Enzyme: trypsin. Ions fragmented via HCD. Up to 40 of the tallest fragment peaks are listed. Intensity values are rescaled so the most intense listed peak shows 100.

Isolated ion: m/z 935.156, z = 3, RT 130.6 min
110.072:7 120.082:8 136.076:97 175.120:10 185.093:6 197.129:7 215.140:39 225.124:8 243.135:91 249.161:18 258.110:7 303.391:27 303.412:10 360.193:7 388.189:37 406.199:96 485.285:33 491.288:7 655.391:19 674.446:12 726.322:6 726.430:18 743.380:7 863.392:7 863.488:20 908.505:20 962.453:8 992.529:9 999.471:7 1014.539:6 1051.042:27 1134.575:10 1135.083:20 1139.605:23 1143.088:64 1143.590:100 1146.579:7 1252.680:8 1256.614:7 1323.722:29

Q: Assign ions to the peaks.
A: 175.120 -> y1; 485.285 -> y4; 655.391 -> y6; 726.430 -> y7; 863.488 -> y8; 992.529 -> y9; 1139.605 -> y10; 1252.680 -> y11; 1323.722 -> y12; 1051.042 -> y19++; 1143.088 -> y21++; 243.135 -> b2; 406.199 -> b3; 1134.575 -> y21-NH3++; 225.124 -> b2-H2O; 388.189 -> b3-H2O; 215.140 -> a2; 185.093 -> internal-PS; 197.129 -> internal-PV; 110.072 -> imm(H); 120.082 -> imm(F); 136.076 -> imm(Y); 1135.083 -> y21-NH3++ iso1; 1143.590 -> y21++ iso1

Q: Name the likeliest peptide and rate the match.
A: EIYIPSPSWGNHVAIFEHAGLPVNR
ID confidence: confident, 99%

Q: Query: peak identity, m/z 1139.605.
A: m/z 1139.605 represents y10, namely the last 10 residues (FEHAGLPVNR), charge 1+.

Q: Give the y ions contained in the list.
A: y1, y4, y6, y7, y8, y9, y10, y11, y12, y19 and y21.